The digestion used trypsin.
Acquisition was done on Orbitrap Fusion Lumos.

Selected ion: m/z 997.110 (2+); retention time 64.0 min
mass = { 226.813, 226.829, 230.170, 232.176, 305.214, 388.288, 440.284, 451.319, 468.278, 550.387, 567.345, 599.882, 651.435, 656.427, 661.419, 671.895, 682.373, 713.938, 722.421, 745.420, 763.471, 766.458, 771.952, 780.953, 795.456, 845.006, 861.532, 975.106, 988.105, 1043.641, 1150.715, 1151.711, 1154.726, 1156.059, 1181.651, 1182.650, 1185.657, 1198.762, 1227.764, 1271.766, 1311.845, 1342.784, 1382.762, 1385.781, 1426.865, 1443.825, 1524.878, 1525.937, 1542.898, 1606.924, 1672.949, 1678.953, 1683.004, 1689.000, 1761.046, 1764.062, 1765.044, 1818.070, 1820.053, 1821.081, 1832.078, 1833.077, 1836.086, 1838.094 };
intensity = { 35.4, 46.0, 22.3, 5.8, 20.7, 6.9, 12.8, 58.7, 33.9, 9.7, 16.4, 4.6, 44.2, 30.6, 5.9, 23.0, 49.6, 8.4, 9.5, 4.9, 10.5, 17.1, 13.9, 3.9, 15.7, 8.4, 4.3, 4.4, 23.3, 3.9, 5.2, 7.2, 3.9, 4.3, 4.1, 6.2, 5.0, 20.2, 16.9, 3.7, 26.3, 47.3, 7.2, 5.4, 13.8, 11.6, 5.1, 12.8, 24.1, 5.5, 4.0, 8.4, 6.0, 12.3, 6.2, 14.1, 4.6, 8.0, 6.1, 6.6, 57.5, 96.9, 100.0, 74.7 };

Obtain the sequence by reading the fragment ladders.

Precursor m/z 997.110, charge 2+, neutral mass 1992.205 Da.

y series (read from the C-terminus; start 19.018, water plus a proton):
y1 451.319: +432.301 = K(+304.21)
y2 550.387: +99.068 = V
y3 651.435: +101.048 = T
y4 766.458: +115.023 = D
y5 1198.762: +432.304 = K(+304.21)
y6 1311.845: +113.083 = L/I
y7 1426.865: +115.020 = D
y8 1525.937: +99.072 = V
Spacing between the final y ion and MH+: 467.28 = Y with the terminal +304.21

b series, read from the N-terminus, starting from a proton (1.007):
b1 468.278: +467.271 = Y with the terminal +304.21
b2 567.345: +99.067 = V
b3 682.373: +115.028 = D
b4 795.456: +113.083 = L/I
b5 1227.764: +432.308 = K(+304.21)
b6 1342.784: +115.020 = D
b7 1443.825: +101.041 = T
b8 1542.898: +99.073 = V
Difference between MH+ less water and the last b ion: 432.30 = K(+304.21)

[+304.2071]-YVDIK[+304.2071]DTVK[+304.2071], calculated mass 1992.208 Da, is the peptide that was matched. Caveat: nothing in these steps tells L from I.

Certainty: 0.99
Interpreted peaks: 451.32 (y1) | 682.37 (b3) | 1342.78 (b6) | 651.44 (y3) | 468.28 (b1) | 656.43 (y6 2+) | 1311.85 (y6) | 1542.90 (b8) | 988.11 (precursor-H2O 2+) | 671.90 (b6 2+) | 305.21 (intact tag) | 1198.76 (y5) | 766.46 (y4) | 1227.76 (b5) | 567.35 (b2) | 795.46 (b4) | 771.95 (b8 2+) | 1426.87 (y7) | 1525.94 (y8) | 440.28 (a1) | 1443.83 (b7) | 763.47 (y8 2+) | 550.39 (y2) | 722.42 (b7 2+) | 713.94 (y7 2+) | 661.42 (int. DIK[+304.2071]) | 1524.88 (b8-H2O) | 599.88 (y5 2+)